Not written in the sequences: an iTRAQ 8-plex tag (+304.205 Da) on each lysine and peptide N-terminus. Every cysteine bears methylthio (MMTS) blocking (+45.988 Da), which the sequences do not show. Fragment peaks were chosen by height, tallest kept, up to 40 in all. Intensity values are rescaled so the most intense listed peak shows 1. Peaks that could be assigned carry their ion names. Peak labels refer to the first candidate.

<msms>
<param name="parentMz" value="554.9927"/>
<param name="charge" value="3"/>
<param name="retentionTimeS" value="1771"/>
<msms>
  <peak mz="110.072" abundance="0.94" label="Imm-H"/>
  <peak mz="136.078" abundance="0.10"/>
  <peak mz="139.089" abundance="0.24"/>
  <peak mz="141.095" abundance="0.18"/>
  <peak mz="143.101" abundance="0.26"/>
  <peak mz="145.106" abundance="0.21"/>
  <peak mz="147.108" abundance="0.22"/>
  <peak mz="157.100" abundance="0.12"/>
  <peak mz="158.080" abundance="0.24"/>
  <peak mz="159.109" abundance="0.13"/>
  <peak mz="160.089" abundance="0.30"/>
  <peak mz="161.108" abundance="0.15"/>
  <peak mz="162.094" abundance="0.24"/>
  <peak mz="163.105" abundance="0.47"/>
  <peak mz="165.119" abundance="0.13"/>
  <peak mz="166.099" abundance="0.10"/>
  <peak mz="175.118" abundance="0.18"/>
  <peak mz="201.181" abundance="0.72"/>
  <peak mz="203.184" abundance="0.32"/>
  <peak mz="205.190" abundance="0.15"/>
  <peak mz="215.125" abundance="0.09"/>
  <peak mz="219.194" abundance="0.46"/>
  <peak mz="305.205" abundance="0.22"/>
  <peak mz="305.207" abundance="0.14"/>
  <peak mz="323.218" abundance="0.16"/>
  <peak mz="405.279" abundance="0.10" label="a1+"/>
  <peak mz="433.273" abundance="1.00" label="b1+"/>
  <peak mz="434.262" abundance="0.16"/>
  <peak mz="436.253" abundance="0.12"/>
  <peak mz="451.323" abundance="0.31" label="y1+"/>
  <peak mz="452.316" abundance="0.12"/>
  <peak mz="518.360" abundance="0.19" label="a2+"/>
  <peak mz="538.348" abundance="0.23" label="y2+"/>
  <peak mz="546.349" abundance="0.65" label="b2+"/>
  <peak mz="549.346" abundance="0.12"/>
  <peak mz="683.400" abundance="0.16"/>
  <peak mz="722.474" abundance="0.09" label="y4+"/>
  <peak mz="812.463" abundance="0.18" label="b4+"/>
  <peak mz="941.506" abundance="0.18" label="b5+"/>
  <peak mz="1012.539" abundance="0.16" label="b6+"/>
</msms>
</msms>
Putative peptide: QIHEEALSK, almost certain
Modified residues: only the fixed ones | Chemical formula: C59[13C]14H123N19[15N]2O22 | Theoretical neutral mass: 1661.9562 Da | Precursor mass error: +0.0 ppm | Cleavages seen: 7 of 8 | Organism: Homo sapiens | Observed mass: 1661.956 Da | Order not fixed by the main ion series: H3-E4

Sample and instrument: Taxonomy: Homo sapiens. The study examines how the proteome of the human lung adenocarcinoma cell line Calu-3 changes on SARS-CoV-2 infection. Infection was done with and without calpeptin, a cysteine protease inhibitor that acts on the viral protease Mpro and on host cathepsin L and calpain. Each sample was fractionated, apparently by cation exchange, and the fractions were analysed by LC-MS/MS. Sample conditions: strain: Calu-3; material: cells. The protease here was trypsin. The instrument used was TripleTOF 5600.